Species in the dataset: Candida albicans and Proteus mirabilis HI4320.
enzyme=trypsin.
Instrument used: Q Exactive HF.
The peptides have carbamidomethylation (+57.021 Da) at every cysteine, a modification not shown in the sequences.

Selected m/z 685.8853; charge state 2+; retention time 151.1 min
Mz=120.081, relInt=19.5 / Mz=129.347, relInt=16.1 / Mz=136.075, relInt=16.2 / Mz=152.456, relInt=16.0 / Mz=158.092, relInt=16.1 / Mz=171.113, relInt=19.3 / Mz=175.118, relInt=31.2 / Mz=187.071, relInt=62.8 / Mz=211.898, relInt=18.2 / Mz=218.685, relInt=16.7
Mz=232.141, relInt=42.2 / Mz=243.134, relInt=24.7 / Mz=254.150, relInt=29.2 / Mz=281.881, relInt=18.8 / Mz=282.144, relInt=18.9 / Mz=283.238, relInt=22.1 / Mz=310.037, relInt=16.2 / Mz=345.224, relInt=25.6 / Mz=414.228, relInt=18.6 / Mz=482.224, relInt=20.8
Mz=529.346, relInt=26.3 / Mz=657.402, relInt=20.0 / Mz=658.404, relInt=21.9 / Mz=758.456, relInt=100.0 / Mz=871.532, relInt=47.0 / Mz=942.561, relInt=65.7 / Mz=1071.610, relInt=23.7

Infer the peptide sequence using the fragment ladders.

The precursor m/z of 685.8853 at charge 2+ translates to a neutral mass of 1369.756 Da.

y series, read from the C-terminus, beginning at water plus a proton (19.018):
y1 175.118: +156.100 = R
y2 232.141: +57.023 = G
y3 345.224: +113.083 = L/I
y5 529.346: +184.122 = a gap, perhaps A + L/I
y6 657.402: +128.056 = Q
y7 758.456: +101.054 = T
y8 871.532: +113.076 = L/I
y9 942.561: +71.029 = A
y10 1071.610: +129.049 = E
End of the y ladder to MH+: 299.15 = a gap, perhaps L/I + W

These steps get as far as (299.15 Da)EALTQ(184.122 Da)LGR, leaving the gaps open. L is written for L/I.

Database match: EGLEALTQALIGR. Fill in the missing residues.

EGL weighs 299.148, for the gap of 299.15.
AL weighs 184.121, for the gap of 184.122.
Whole peptide: calculated 1369.757 Da, measured 1369.756.

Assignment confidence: 99%
Peak assignments:
175.12 y1 +R
232.14 y2 +G
345.22 y3 +I
529.35 y5 +AL
657.40 y6 +Q
758.46 y7 +T
871.53 y8 +L
942.56 y9 +A
1071.61 y10 +E
187.07 b2 +EG
158.09 y1-NH3
282.14 b3-H2O
482.22 b5-H2O
171.11 internal GL
243.13 internal LE